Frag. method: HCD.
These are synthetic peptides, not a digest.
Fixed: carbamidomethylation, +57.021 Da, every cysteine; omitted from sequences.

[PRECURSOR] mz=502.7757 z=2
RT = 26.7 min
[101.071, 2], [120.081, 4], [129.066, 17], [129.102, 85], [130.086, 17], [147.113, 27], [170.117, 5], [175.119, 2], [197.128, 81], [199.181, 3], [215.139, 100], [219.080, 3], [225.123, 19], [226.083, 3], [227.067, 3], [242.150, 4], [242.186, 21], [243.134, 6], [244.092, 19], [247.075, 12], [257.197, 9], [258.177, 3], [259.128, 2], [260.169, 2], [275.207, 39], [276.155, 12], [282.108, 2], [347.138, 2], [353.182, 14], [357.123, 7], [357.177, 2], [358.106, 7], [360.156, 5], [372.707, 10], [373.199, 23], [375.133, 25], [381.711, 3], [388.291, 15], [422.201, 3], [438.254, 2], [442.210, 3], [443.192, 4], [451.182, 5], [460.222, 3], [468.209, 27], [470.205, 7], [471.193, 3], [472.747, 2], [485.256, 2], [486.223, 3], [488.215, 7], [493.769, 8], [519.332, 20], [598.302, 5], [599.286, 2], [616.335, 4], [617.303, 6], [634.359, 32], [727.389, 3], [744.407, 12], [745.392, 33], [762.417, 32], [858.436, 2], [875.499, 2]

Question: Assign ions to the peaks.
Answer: {"y1": 147.11, "y2": 275.21, "y3": 388.29, "y4": 519.33, "y4^2": 260.17, "y5": 634.36, "y6": 762.42, "y6^2": 381.71, "y7": 875.50, "y7^2": 438.25, "b2": 243.13, "b4": 486.22, "b7": 858.44, "y1-H2O": 129.10, "y1-NH3": 130.09, "y2-H2O": 257.20, "y2-NH3": 258.18, "y6-H2O": 744.41, "y6-NH3": 745.39, "y6-H2O^2": 372.71, "y6-NH3^2": 373.20, "b2-H2O": 225.12, "b3-H2O": 353.18, "b4-H2O": 468.21, "a2": 215.14, "prec-H2O^2": 493.77, "int. DM-CO": 219.08, "int. IQ": 242.15, "int. LK": 242.19, "int. QD": 244.09, "int. DM": 247.08, "int. IQD": 357.18, "int. DML": 360.16, "int. QDM": 375.13, "int. IQDM": 488.22, "immonium Q": 101.07}

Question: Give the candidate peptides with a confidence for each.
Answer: EIQDMLKK
Certainty: 99%
Also possible: none

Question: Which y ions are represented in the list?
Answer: y1, y2, y3, y4, y5, y6 and y7.

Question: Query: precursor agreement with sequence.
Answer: The mass error is -0.4 ppm, as the calculated m/z is 502.7759.